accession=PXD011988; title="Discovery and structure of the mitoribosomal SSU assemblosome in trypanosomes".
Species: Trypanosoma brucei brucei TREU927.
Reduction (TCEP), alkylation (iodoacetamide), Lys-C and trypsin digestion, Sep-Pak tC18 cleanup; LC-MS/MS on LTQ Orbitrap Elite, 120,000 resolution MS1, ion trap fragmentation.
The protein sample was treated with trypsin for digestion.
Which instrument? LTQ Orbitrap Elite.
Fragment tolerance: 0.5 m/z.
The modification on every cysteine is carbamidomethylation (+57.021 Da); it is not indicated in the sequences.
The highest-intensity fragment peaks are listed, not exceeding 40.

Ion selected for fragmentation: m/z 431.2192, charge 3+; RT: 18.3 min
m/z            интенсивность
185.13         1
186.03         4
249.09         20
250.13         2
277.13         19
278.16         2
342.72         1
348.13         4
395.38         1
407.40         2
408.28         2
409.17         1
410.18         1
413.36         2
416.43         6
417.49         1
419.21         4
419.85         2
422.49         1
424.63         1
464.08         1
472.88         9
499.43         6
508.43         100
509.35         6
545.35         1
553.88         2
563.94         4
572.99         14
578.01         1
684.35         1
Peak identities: 416.43: y7++ | 472.88: y8++ | 508.43: y9++ | 572.99: y10++ | 277.13: b2 | 348.13: b3 | 499.43: y9-H2O++ | 563.94: y10-H2O++ | 249.09: a2
Candidate peptides:
#1 FEALFGTHNQK [0.99]
Modifications: none
Formula: C59H86N16O17
Monoisotopic mass: 1290.6357 Da
Precursor mass error: +0.1 ppm
Bonds covered: 4 of 10
Source protein: Proline dehydrogenase (Tb07.8P12.290, Q57U33)
Organism: Trypanosoma brucei
Neutral mass: 1290.636 Da
Order not shown by the fragments: F5-K11